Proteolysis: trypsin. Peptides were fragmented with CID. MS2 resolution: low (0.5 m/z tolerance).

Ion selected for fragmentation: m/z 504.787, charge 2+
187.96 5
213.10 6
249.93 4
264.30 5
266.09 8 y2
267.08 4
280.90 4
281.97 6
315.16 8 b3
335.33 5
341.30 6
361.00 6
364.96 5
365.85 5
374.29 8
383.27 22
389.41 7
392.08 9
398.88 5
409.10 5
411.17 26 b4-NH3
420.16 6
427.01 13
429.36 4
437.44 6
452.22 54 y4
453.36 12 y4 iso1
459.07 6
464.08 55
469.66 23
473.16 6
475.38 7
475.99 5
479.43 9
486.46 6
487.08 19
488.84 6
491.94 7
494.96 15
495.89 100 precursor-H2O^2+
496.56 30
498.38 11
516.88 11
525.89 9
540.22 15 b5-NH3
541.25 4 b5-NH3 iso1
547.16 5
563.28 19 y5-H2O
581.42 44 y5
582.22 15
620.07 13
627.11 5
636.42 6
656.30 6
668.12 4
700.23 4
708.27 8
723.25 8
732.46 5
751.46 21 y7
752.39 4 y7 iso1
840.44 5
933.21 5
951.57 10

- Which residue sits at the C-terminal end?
  Lysine (K).

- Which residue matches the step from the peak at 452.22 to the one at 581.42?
  The gap is 129.20, which matches glutamate (E), residue mass 129.04.

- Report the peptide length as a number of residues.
  Its length is 9 residues.

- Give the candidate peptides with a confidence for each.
  QEGLESVLK(+6.02)
Match confidence: 0.99
Other contenders: -